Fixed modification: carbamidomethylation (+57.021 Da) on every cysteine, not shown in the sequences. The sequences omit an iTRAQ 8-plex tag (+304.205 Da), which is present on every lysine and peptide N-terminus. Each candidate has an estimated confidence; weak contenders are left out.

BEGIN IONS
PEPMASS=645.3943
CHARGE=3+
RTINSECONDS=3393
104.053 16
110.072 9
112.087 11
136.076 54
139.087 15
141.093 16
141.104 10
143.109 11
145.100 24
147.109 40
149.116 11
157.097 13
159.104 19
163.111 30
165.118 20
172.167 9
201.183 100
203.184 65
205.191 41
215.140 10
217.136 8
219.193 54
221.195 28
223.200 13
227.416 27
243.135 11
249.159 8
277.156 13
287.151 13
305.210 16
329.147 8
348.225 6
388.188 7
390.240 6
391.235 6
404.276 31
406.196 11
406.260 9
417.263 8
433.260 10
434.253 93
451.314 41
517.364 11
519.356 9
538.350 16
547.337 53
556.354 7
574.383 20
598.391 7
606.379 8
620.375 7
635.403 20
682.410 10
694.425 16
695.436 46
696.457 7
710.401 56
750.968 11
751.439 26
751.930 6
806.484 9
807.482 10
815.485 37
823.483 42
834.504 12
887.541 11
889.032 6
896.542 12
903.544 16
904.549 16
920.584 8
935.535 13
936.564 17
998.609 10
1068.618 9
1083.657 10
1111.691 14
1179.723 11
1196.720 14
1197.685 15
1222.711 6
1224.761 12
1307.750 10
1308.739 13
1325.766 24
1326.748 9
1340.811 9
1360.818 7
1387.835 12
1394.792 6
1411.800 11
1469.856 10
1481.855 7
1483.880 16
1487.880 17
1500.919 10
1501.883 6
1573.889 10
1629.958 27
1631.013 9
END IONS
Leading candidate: ELYLLFRPFK, probability 99%
Modifications: only the fixed ones
Calculated monoisotopic mass: 1933.1651 Da
Precursor error: -2.1 ppm
Explained intensity: 34%
Bonds covered: 9 of 9
Neutral mass: 1933.161 Da
Matched peaks: 112.087 Imm-R-NH3 | 136.076 Imm-Y | 305.210 cleaved tag | 348.225 y3++ | 390.240 int(LYL) | 406.260 a1 | 417.263 int(LFR) | 434.253 b1 | 451.314 y1 | 547.337 b2 | 556.354 y6++ | 598.391 y2 | 620.375 b7++ | 682.410 a3 | 694.425 y8++ | 695.436 y3 | 710.401 b3 | 750.968 y9++ | 823.483 b4 | 834.504 y4-NH3 | 936.564 b5 | 998.609 y5 | 1083.657 b6 | 1111.691 y6 | 1222.711 b7-NH3 | 1224.761 y7 | 1387.835 y8 | 1483.880 b9 | 1500.919 y9

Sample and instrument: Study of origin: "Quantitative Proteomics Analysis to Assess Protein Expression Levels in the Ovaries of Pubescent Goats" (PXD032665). Derived from Capra hircus. The sample: strain: Anhui white goat; material: ovary; itraq mix: prepubertal and pubertal ovaries. The peptides result from digestion with trypsin. Spectrometer: Q Exactive HF.